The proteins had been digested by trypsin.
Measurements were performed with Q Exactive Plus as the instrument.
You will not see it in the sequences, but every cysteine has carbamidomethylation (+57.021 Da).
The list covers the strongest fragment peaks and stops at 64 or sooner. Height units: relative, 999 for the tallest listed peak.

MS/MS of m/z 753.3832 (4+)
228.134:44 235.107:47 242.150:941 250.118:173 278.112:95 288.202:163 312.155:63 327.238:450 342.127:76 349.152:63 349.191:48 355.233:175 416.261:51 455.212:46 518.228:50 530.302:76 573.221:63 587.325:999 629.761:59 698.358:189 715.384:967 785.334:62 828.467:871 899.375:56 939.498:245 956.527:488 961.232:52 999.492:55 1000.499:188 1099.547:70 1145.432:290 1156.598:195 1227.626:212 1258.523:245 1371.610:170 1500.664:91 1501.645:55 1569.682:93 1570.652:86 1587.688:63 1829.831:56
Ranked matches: {"LAGLPEDLFCHMDILESLQLQGNQLR": 0.90}
PTMs: only the fixed ones; Elemental formula: C131H212N36O41S2; Calculated monoisotopic mass: 3009.5052 Da; Precursor mass error: -0.5 ppm; Matched intensity: 62%; Observed mass: 3009.504 Da
Assignments: b3+ at 242.15, y2+ at 288.20, a4+ at 327.24, int PED at 342.13, b4+ at 355.23, y3+ at 416.26, int LPED at 455.21, y4+ at 530.30, y5+ at 587.33, y6-NH3+ at 698.36, y6+ at 715.38, y7+ at 828.47, y8-NH3+ at 939.50